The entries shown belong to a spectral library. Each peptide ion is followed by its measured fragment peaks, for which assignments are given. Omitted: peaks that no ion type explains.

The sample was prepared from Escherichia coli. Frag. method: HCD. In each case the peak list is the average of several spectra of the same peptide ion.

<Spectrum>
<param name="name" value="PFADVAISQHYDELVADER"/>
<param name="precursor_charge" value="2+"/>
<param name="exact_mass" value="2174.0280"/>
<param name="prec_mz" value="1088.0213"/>
<mz>1871.872 1645.777 1574.739 1461.663 1374.627 1246.575 1229.591 1109.506 1066.531 946.450 831.419 702.381 601.298 589.298 530.261 502.267 490.225 431.192 419.188 334.139 316.166 304.161 245.128 217.133 175.119</mz>
<abundance>265 360 349 671 169 353 65 369 104 212 191 83 682 89 309 250 193 993 71 66 318 999 330 225 413</abundance>
<label>"b17" "y14" "y13" "y12" "y11" "y10" "b11" "y9" "b10" "y8" "y7" "y6" "b6" "y5" "b5" "a5" "y4" "b4" "y3" "FAD internal" "b3" "y2" "b2" "a2" "y1"</label>
</Spectrum>
Probability correct: 99%

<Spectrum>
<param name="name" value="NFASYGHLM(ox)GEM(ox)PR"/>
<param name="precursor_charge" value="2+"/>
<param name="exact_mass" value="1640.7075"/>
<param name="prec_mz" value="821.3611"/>
<mz>1316.602 1309.557 1245.561 1222.528 1158.531 1059.467 1002.442 995.472 938.450 890.416 865.391 801.393 789.362 777.330 752.307 749.340 690.804 688.307 658.805 655.288 623.284 611.770 605.270 541.271 530.241 501.728 420.188 402.178 333.156 316.130 272.171 262.119 234.123 175.119 120.081</mz>
<abundance>85 90 165 71 104 152 78 242 113 74 106 143 999 123 120 85 172 180 150 112 102 77 143 60 86 88 119 147 278 85 109 403 367 112 72</abundance>
<label>"y12-CH4SO" "y11" "y11-CH4SO" "y10" "y10-CH4SO" "y9" "y8" "y9-CH4SO" "y8-CH4SO" "b8" "y7" "y7-CH4SO" "p-CH4SO++" "b7" "y6" "a7" "y12++" "y6-CH4SO" "y12-CH4SO++" "y11++" "y11-CH4SO++" "y10++" "y5" "y5-CH4SO" "y9++" "y8++" "b4" "b4-H2O" "b3" "b3-NH3" "y2" "b2" "a2" "y1" "imm(F)"</label>
</Spectrum>
Probability correct: 99%